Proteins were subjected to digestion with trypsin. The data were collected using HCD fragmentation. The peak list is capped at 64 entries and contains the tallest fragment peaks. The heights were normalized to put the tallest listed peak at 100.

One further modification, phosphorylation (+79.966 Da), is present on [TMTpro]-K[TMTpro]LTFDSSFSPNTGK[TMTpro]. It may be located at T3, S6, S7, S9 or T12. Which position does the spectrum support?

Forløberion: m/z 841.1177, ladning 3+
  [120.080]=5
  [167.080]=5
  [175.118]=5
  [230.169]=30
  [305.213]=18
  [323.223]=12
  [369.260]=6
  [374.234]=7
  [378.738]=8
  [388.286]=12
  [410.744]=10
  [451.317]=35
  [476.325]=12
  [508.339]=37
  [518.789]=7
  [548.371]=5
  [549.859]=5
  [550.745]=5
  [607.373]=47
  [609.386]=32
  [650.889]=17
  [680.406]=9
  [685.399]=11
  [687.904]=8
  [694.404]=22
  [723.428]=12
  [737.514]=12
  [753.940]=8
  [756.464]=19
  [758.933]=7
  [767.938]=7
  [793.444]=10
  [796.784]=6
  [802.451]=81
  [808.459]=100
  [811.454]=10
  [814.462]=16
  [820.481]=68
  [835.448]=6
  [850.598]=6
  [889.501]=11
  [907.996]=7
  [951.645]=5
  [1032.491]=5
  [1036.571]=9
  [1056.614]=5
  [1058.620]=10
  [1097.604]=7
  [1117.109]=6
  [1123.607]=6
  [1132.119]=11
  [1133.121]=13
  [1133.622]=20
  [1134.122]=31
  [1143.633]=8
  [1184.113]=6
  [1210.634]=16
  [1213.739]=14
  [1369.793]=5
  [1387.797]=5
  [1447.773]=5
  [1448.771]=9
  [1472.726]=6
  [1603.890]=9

Site = S9; peptide = [TMTpro]-K[TMTpro]LTFDSSFS[Phospho]PNTGK[TMTpro]. For b7++ at 694.404, b8++ at 767.938 and b7+ at 1387.797, S9 gives a match and placement on S7 gives none. Putting the modification on S9 matches b6++ at 650.889, b7++ at 694.404 and b8++ at 767.938; putting it on S6 does not. Agreement with y3+ at 609.386, y4+ at 723.428 and y5+ at 820.481 is found for S9 but not for T12.

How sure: 0.99
Identified fragments:
808.46,p-H3PO4+++
802.45,b9-H3PO4++
820.48,y5+
607.37,b5++
508.34,y2+
451.32,y1+
609.39,y3+
694.40,b7++
305.21,tag ion
650.89,b6++
1210.63,y9-H3PO4+
1213.74,b5+
737.51,b1+
723.43,y4+
476.33,b3++
685.40,b7-H2O++
889.50,y6-H3PO4+
410.74,y5++
1603.89,b9-H3PO4+
1036.57,y7-H3PO4+
767.94,b8++
518.79,y7-H3PO4++
908.00,b11-H3PO4++
758.93,b8-H2O++
369.26,b1++
1123.61,y8-H3PO4+
1472.73,y11-H3PO4+
850.60,b2+
835.45,p-NH3+++
549.86,b4++
951.65,b3+
120.08,Imm-F
1369.79,b7-H2O+
1387.80,b7+